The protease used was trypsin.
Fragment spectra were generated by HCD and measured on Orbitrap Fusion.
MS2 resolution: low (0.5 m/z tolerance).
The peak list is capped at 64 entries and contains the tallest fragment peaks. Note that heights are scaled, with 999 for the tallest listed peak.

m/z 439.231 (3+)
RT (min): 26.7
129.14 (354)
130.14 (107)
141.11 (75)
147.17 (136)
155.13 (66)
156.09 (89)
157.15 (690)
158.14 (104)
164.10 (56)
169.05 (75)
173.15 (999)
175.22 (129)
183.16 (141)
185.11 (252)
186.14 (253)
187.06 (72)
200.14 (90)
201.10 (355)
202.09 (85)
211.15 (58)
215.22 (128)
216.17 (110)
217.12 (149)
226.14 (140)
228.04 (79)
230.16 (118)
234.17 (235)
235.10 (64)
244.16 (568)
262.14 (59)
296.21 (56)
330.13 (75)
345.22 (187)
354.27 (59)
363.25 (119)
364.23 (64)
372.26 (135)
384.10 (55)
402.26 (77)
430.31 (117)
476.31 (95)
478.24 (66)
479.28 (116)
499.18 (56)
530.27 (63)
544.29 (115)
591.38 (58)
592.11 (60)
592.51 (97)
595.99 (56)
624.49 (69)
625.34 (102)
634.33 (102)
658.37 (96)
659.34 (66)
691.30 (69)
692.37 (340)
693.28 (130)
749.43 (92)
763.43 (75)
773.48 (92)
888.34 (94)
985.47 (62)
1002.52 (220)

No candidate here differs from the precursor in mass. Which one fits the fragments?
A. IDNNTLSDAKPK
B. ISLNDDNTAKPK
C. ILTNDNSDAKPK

B, i.e. ISLNDDNTAKPK. Matched b and y ions by option: 6 for A, 11 for B and 4 for C.

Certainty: near certain, 99%
Marked peaks:
147.17: y1 +K
244.16: y2 +P
372.26: y3 +K
544.29: y5 +TA
773.48: y7 +DN
888.34: y8 +D
1002.52: y9 +N
201.10: b2 +IS
129.14: y1-H2O
226.14: y2-H2O
354.27: y3-H2O
985.47: y9-NH3
183.16: b2-H2O
296.21: b3-H2O
173.15: a2
658.37: y6 or b6